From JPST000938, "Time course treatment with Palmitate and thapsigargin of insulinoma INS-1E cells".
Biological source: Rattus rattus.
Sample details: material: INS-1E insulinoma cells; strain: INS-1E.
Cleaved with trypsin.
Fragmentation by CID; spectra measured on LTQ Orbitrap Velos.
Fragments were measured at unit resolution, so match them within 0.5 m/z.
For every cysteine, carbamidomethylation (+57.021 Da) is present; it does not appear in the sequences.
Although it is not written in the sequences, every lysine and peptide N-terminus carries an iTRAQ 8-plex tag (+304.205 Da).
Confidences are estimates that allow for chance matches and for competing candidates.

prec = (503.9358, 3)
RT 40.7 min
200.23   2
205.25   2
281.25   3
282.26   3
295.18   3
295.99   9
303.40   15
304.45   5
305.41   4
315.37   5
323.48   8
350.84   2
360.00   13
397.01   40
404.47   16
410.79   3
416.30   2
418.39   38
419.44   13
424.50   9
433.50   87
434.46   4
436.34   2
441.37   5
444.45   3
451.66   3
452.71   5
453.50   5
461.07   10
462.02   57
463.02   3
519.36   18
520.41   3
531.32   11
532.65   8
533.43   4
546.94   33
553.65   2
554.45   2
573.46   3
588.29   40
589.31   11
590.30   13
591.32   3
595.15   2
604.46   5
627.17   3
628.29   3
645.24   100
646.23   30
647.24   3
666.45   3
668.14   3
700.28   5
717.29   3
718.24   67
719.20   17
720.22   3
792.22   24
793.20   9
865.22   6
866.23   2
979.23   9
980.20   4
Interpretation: VDAQFGGIDQR
Confidence: 0.99
Modifications: only the fixed ones
Formula: C58[13C]7H104N19[15N]O21
Calculated monoisotopic mass: 1508.7890 Da
Mass error: -2.3 ppm
Backbone bonds with an ion: 9 of 10
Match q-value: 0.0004
Protein: Tyrosine--tRNA ligase, cytoplasmic (Yars1, Q4KM49)
Residues: 179-189
Neutral mass: 1508.786 Da
Fragment ions: 645.24 -> y6 | 433.50 -> b5++ | 718.24 -> b4 | 462.02 -> b6++ | 397.01 -> y7++ | 588.29 -> y5 | 418.39 -> y3 | 546.94 -> b8++ | 646.23 -> y6 iso1 | 792.22 -> y7 | 519.36 -> b2 | 719.20 -> b4 iso1 | 404.47 -> b1 | 303.40 -> y2 | 590.30 -> b3 | 419.44 -> y3 iso1 | 531.32 -> y4 | 589.31 -> y5 iso1 | 461.07 -> y8++ | 424.50 -> b5-H2O++ | 793.20 -> y7 iso1 | 604.46 -> b9++ | 520.41 -> b2 iso1 | 591.32 -> b3 iso1